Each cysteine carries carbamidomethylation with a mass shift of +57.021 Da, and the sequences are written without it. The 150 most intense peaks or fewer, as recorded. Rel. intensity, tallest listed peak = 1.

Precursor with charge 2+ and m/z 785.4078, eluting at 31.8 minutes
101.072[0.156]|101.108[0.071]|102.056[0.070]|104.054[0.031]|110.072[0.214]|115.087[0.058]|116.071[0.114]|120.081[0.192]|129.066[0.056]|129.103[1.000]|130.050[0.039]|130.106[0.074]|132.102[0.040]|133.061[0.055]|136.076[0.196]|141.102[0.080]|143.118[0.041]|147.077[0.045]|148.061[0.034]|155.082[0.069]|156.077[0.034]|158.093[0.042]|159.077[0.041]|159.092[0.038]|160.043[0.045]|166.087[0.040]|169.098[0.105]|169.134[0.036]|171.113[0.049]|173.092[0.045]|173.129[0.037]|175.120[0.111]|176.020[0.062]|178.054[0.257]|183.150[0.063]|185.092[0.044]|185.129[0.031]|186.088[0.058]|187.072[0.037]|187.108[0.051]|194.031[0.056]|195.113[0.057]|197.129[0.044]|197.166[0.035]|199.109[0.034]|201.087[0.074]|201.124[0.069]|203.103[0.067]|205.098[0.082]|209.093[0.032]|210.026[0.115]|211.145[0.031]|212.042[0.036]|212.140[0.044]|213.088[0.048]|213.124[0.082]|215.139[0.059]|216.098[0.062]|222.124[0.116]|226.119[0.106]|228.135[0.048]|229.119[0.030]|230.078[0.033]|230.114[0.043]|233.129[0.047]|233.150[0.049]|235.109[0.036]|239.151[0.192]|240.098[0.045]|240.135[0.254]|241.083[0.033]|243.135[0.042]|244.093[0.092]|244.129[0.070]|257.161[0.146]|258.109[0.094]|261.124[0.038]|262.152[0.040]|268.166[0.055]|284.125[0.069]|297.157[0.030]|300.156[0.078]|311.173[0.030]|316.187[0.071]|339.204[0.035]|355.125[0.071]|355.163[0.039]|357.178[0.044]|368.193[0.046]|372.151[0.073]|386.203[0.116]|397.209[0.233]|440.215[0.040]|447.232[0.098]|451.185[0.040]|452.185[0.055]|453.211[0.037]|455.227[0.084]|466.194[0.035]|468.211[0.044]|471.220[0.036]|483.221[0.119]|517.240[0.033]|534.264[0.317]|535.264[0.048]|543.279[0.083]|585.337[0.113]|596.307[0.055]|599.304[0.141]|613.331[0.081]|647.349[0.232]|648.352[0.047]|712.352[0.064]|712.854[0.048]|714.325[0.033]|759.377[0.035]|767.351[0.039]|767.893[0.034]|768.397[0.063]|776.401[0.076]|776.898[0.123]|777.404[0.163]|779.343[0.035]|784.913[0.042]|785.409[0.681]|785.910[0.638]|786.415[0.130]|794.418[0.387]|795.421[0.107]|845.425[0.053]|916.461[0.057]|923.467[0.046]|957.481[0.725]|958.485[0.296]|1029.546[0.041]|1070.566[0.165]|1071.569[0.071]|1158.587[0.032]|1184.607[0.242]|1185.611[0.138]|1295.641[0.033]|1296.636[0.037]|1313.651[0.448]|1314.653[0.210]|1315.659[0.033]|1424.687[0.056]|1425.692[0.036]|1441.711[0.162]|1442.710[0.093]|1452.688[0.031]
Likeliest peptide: KQENIYFISGQSR 99%
PTMs: none
Elemental formula: C69H108N20O22
Calculated mass: 1568.7947 Da
Mass error: +4.0 ppm
Share of listed intensity explained: 58%
Cleavages seen: 11 of 12
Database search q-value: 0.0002
Neutral mass: 1568.801 Da
Peak identities:
mz,ion
101.072,immonium Q
101.108,a_1
102.056,immonium E
120.081,immonium F
136.076,immonium Y
158.093,y_1-NH3
173.129,internal IS-CO
175.120,y_1
186.088,internal GQ
201.124,internal IS
216.098,internal QS
228.135,internal NI
230.114,internal QE-CO
239.151,b_2-H2O
240.098,internal QE-H2O
240.135,b_2-NH3
244.093,internal EN
257.161,b_2
258.109,internal QE
262.152,y_2
357.178,internal ENI
368.193,b_3-H2O
372.151,internal QEN
386.203,b_3
447.232,y_4
483.221,b_4-NH3
517.240,y_5-NH3
534.264,y_5
535.264,y_5 M+1
585.337,a_5
596.307,b_5-NH3
613.331,b_5
647.349,y_6
648.352,y_6 M+1
712.352,y_12-H2O²⁺
712.854,y_12-H2O²⁺ M+1
776.401,b_6
776.898,parent-NH3²⁺
777.404,parent-NH3²⁺ M+1
785.409,parent²⁺
785.910,parent²⁺ M+1
786.415,parent²⁺ M+2
794.418,y_7
795.421,y_7 M+1
923.467,b_7
957.481,y_8
958.485,y_8 M+1
1070.566,y_9
1071.569,y_9 M+1
1184.607,y_10
1185.611,y_10 M+1
1295.641,y_11-H2O
1296.636,y_11-NH3
1313.651,y_11
1314.653,y_11 M+1
1315.659,y_11 M+2
1424.687,y_12-NH3
1425.692,y_12-NH3 M+1
1441.711,y_12
1442.710,y_12 M+1

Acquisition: The sample was obtained from Macrostomum lignano. Recorded for this sample: strain: DV1; material: tail tissue; extract: deglycosylated. The proteins underwent Lys-N digestion. Setup: Q Exactive, HCD.